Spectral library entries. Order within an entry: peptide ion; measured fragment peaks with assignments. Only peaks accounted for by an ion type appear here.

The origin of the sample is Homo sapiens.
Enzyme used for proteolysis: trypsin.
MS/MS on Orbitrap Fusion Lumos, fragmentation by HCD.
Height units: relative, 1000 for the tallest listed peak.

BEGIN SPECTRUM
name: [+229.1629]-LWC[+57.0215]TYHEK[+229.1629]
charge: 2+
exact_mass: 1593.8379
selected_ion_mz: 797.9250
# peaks
110.071=57 = immonium H;
159.092=34 = immonium W;
230.170=1000 = intact tag;
315.259=329 = a1;
343.254=526 = b1;
376.275=378 = y1;
501.339=94 = a2;
505.318=332 = y2;
529.333=174 = b2;
626.803=89 = y7++;
642.376=441 = y3;
661.367=109 = a3;
689.364=174 = b3;
762.415=76 = a4;
788.922=132 = parent-H2O++;
790.410=227 = b4;
805.438=189 = y4;
906.486=195 = y5;
925.482=176 = a5;
953.472=322 = b5;
1062.540=85 = a6;
1066.519=268 = y6;
1090.532=227 = b6;
1191.580=44 = a7;
1219.572=146 = b7;
1252.594=319 = y7
END SPECTRUM
Confidence in the match: 99%

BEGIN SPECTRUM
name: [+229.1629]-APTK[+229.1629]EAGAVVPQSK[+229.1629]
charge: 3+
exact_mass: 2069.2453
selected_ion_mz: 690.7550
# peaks
230.171=612 = intact tag;
273.214=143 = a1;
301.209=264 = b1;
344.716=138 = y4++;
376.279=155 = y1;
428.790=41 = b4++;
463.311=207 = y2;
493.313=88 = b5++;
528.831=83 = b6++;
557.343=157 = b7++;
574.345=47 = y3-NH3;
591.374=89 = y3;
592.862=523 = b8++;
642.397=466 = b9++;
642.898=547 = b9++ M+1;
670.413=39 = y4-H2O;
682.926=35 = b10-H2O++;
685.409=55 = internal-PTK[+229.1629]E;
688.426=1000 = y4;
787.498=147 = y5;
885.535=147 = y13++;
886.044=299 = y13++ M+1;
1184.712=76 = b8;
1283.789=85 = b9;
1382.845=53 = b10
END SPECTRUM
Confidence in the match: 99%

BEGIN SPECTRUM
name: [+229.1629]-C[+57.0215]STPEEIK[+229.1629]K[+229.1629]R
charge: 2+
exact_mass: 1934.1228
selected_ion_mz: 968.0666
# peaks
175.118=149 = y1;
230.170=322 = intact tag;
390.202=169 = b1;
477.233=142 = b2;
578.281=249 = b3;
679.434=160 = y7++;
729.947=66 = y8++;
773.477=72 = y9++;
881.003=97 = b9++;
933.409=111 = b6;
959.063=310 = parent-H2O++;
959.555=1000 = parent-NH3++;
1002.720=136 = y4;
1131.769=76 = y5;
1357.851=350 = y7;
1458.887=61 = y8;
1545.948=102 = y9
END SPECTRUM
Confidence in the match: 99%

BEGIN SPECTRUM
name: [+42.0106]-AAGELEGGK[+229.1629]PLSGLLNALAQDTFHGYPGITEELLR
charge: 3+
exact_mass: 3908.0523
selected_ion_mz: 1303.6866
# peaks
110.071=105 = immonium H;
158.092=62 = y1-NH3;
175.118=160 = y1;
185.093=53 = b2;
187.070=79 = internal-GE;
195.088=87 = internal-HG;
230.169=227 = intact tag;
242.113=95 = b3;
258.108=193 = internal-AGE;
288.205=47 = y2;
299.172=74 = internal-LNA;
358.152=77 = internal-HGY;
371.156=332 = b4;
401.288=98 = y3;
472.310=77 = internal-GGK[+229.1629];
484.240=76 = b5;
530.329=123 = y4;
601.353=66 = internal-EGGK[+229.1629];
692.861=135 = y12++;
760.420=117 = y6;
874.430=85 = y15++;
925.522=193 = b17++;
965.467=101 = y17-NH3++;
973.980=90 = y17++;
1027.576=1000 = y9;
1056.580=109 = a9;
1084.583=607 = b9;
1180.649=72 = b22-H2O++;
1190.635=193 = y10;
1247.658=462 = y11;
1294.716=94 = b11;
1360.217=57 = b25++;
1381.754=101 = b12;
1384.720=219 = y12;
1438.756=50 = b13
END SPECTRUM
Confidence in the match: 99%

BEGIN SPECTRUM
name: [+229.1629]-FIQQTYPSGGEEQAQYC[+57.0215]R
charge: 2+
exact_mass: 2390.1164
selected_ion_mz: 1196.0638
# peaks
175.117=129 = y1;
230.169=731 = intact tag;
318.122=95 = y2-NH3;
349.242=337 = a1;
377.237=1000 = b1;
462.325=198 = a2;
490.320=572 = b2;
618.377=438 = b3;
746.436=403 = b4;
825.365=180 = y6;
829.473=172 = b5-H2O;
847.483=573 = b5;
992.540=111 = b6-H2O;
1010.544=376 = b6;
1187.542=241 = parent-NH3++;
1381.563=556 = y12;
1382.571=750 = y12 M+1
END SPECTRUM
Confidence in the match: 99%